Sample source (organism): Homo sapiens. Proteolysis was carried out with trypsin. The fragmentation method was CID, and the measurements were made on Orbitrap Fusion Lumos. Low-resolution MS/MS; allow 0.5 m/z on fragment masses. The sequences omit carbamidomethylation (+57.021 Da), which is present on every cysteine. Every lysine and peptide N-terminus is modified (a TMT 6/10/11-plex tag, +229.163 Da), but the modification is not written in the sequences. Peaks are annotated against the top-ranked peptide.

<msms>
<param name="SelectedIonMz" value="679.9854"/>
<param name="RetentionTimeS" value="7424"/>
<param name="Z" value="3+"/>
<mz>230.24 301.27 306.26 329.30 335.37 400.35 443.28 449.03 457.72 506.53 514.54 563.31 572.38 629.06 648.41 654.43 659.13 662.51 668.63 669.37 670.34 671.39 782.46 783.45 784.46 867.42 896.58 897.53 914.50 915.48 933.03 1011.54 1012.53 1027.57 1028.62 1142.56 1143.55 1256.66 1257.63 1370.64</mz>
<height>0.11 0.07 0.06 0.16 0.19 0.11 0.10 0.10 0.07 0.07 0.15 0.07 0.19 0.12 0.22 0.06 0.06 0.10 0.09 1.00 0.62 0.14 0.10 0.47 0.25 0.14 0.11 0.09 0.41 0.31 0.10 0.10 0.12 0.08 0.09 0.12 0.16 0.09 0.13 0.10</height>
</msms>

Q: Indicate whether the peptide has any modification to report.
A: None to report.

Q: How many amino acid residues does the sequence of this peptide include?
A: Number of residues: 14.

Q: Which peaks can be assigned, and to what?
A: y2 +MR 306.26; y3 +H 443.28; y4 +E 572.38; y5 +P 669.37; y5^2+ 335.37; y6 +L 782.46; y7 +N 896.58; y7^2+ 449.03; y8 +D 1011.54; y8^2+ 506.53; b3 +CYT 654.43; b4 +E 783.45; b5 +M 914.50; b5^2+ 457.72; b6 +L 1027.57; b6^2+ 514.54; b7 +D 1142.56; b8 +N 1256.66; b8^2+ 629.06; b4 iso1 784.46

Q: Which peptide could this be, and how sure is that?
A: CYTEMLDNLPEHMR - almost certain, 99%

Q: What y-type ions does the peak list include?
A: y2, y3, y4, y5, y6, y7 and y8.

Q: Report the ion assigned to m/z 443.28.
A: m/z 443.28, ion y3, the last 3 residues (HMR), charge 1+.